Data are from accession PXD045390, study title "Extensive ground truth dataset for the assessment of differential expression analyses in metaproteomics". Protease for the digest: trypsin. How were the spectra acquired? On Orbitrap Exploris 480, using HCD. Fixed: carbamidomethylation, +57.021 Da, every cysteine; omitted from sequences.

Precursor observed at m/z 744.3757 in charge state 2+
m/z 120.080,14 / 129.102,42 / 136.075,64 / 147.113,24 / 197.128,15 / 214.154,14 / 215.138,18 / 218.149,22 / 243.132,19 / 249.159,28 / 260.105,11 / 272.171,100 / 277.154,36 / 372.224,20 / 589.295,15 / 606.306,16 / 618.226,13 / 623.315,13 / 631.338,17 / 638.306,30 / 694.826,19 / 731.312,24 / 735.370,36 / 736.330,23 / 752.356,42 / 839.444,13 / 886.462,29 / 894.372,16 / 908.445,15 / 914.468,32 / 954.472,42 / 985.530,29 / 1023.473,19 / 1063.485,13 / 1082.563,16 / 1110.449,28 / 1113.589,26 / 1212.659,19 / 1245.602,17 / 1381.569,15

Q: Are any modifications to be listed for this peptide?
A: No reportable modification.

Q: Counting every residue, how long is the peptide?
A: A total of 13 residues.

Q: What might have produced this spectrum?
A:
1. ELYKDFNAAFAAK (confidence 99%)

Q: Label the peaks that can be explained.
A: 120.080 (F immonium); 129.102 (y1-H2O); 136.075 (Y immonium); 147.113 (y1); 215.138 (a2); 218.149 (y2); 243.132 (b2); 623.315 (y11++); 735.370 (parent-H2O++); 839.444 (y8); 954.472 (y9); 1082.563 (y10); 1245.602 (y11)
Likely co-fragmented peptide: ADRCDIYTDVDGVYTTDPR (3+), giving 272.171 (y2); 589.295 (y5); 618.226 (b5); 731.312 (b6); 752.356 (y6); 894.372 (b7); 908.445 (y8); 1023.473 (y9); 1110.449 (b9); 1381.569 (b12)